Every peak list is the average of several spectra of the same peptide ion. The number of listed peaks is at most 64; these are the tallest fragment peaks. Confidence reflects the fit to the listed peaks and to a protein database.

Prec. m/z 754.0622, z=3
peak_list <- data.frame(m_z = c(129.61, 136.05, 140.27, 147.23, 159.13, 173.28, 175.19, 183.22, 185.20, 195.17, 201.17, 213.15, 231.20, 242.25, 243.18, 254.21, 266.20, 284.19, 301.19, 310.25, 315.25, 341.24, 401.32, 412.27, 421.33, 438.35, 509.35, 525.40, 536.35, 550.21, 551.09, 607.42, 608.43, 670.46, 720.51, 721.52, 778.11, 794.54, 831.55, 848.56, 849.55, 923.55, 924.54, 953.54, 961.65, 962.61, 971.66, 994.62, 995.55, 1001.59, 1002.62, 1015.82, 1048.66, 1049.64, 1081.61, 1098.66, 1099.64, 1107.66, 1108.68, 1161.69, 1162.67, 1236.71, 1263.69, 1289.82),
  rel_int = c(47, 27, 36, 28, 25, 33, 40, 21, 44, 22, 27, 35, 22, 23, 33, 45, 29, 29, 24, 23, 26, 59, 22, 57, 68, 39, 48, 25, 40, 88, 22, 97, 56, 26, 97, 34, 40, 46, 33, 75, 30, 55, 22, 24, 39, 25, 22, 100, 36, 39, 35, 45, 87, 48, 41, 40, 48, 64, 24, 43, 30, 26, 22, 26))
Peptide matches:
1) ETAGALYHQQLSLQLADFVR (confidence 0.99)
Mods: none
Chemical formula: C101H158N28O31
Calculated monoisotopic mass: 2259.1648 Da
Backbone bonds with an ion: 12 of 19
Stretches of unproven order: E1-T2, A3-Y7, H8-Q9, F18-V19
Fragment annotation: imm Y (136.05); y_1 (175.19); b_2-H2O (213.15); b_2 (231.20); b_3-H2O (284.19); b_4-H2O (341.24); b_5-H2O (412.27); y_3 (421.33); y_4 (536.35); b_10++ (550.21); y_5 (607.42); y_6 (720.51); y_6 isotope (721.52); y_13++ (778.11); y_7 (848.56); y_7 isotope (849.55); b_9-H2O (953.54); y_8 (961.65); y_8 isotope (962.61); y_18++ (1015.82); y_9 (1048.66); y_9 isotope (1049.64); b_10 (1099.64); y_10 (1161.69); y_10 isotope (1162.67); y_11 (1289.82)

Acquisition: Material from Zea mays was analysed. The peptide ions were fragmented by HCD. Fragment m/z values are accurate only to about 0.5.